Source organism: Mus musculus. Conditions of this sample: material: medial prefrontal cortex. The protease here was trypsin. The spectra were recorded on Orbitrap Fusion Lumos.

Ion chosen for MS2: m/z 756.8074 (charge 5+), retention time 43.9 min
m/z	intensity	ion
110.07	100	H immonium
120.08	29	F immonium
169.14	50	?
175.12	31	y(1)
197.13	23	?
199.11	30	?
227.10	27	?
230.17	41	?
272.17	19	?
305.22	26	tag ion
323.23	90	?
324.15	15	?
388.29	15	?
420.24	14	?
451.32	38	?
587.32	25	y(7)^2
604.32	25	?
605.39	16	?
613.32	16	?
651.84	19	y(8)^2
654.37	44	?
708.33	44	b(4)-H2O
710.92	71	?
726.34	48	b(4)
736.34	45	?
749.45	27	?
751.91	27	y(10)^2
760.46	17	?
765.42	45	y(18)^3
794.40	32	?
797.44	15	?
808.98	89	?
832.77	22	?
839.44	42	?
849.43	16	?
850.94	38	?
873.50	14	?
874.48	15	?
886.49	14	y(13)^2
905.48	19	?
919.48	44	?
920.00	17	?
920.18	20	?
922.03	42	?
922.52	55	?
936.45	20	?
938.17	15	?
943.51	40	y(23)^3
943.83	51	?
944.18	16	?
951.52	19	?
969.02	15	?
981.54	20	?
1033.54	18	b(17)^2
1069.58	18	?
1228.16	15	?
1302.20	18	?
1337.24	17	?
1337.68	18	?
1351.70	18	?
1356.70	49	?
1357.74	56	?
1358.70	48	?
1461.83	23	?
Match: (+304.21)-SSC(+57.02)SLIAFNSDRPGVLGVISLEGHEENK(+304.21)R (prob. 90%)
Mods: a TMTpro tag on the N-terminus, carbamidomethylation on C3 and a TMTpro tag on K28; Theoretical neutral mass: 3778.9922 Da; Precursor error: +2.2 ppm; Explained intensity: 23%; Backbone bonds with an ion: 9 of 28; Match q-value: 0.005; Neutral mass: 3779.001 Da; Residues whose order the peaks leave open: S1-S4, A7-D11, R12-L16, V18-I19, S20-L21, G23-K28